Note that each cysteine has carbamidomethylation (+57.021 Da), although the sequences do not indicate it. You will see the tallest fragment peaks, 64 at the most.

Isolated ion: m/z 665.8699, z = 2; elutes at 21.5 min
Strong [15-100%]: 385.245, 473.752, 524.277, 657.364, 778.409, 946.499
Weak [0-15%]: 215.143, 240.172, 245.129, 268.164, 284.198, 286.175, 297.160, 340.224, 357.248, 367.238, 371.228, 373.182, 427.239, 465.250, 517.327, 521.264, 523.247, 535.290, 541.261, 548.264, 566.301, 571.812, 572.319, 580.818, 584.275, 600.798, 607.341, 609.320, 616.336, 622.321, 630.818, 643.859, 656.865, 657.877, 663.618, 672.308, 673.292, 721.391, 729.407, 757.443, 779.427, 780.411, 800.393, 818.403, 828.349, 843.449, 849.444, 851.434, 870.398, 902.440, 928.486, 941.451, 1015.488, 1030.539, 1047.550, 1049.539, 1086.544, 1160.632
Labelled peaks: [(535.290, "y4"), (622.321, "y5"), (721.391, "y6"), (778.409, "y7"), (849.444, "y8"), (946.499, "y9"), (473.752, "y9(2+)"), (1047.550, "y10"), (524.277, "y10(2+)"), (1160.632, "y11"), (580.818, "y11(2+)"), (616.336, "y12(2+)"), (284.198, "b3"), (385.245, "b4"), (928.486, "y9-H2O"), (571.812, "y11-H2O(2+)"), (607.341, "y12-H2O(2+)"), (367.238, "b4-H2O"), (357.248, "a4"), (656.865, "prec-H2O(2+)"), (657.364, "prec-NH3(2+)"), (268.164, "internal ALT-H2O"), (286.175, "internal ALT"), (541.261, "internal PAGVSE"), (572.319, "y11-H2O(2+) 13C")]
Peptide: VALTPAGVSEMKK
Confidence: 99%
Elemental formula: C58H103N15O18S
Calculated mass: 1329.7326 Da
Mass error: -5.5 ppm
Share of listed intensity explained: 74%
Bonds covered: 9 of 12
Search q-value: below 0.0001
Residues whose order the peaks leave open: E10-K13

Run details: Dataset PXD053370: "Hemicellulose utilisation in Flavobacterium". The specimen is from Flavobacterium sp. F52. Whole-cell proteomics of Flavobacterium strains grown on xyloglucan versus glucose as sole carbon source to identify the machinery for xyloglucan utilisation. Triplicate cultures were compared by label-free quantification, revealing an induced polysaccharide utilisation locus (XyGUL). Conditions of this sample: strain: DSM2064 (UW101); material: whole cells; medium: minimal A medium with xyloglucan. The protease used was trypsin. For these measurements the instrument was Orbitrap Fusion.